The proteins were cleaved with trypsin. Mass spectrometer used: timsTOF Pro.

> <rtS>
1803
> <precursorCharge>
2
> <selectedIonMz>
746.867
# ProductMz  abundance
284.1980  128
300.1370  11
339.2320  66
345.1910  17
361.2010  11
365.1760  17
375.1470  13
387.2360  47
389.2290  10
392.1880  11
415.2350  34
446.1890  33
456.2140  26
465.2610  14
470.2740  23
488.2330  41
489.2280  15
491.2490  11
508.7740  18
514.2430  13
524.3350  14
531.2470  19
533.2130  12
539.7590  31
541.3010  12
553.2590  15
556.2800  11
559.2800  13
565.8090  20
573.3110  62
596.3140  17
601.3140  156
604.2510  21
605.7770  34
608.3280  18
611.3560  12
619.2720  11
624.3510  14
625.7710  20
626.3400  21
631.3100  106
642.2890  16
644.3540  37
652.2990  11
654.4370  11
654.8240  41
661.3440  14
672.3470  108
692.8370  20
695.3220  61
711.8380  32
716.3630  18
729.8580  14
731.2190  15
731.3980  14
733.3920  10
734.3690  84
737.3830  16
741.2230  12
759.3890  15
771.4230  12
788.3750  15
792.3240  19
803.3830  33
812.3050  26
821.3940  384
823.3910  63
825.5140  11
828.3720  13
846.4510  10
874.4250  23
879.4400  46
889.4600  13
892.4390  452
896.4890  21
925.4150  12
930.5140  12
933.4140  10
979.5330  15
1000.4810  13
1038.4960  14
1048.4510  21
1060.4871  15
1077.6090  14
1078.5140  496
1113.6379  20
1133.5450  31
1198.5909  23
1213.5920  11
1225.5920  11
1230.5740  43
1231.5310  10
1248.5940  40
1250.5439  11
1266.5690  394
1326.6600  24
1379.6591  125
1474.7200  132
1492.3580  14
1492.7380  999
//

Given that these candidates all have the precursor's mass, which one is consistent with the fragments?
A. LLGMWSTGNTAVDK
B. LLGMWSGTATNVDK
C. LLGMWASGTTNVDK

Candidate C. Matched ions (b and y): 9 for A, 9 for B and 13 for C.

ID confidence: 0.99
Peak assignments:
- 361.20: y3
- 734.37: y7
- 821.39: y8
- 892.44: y9
- 1078.51: y10
- 539.76: y10^2+
- 1266.57: y12
- 1379.66: y13
- 284.20: b3
- 415.24: b4
- 601.31: b5
- 672.35: b6
- 759.39: b7
- 559.28: y5-NH3
- 716.36: y7-H2O
- 803.38: y8-H2O
- 874.43: y9-H2O
- 1060.49: y10-H2O
- 531.25: y10-NH3^2+
- 1000.48: b10-H2O
- 1213.59: b12-H2O
- 644.35: a6
- 1492.74: parent
- 375.15: int(GMW)
- 488.23: int(LGMW)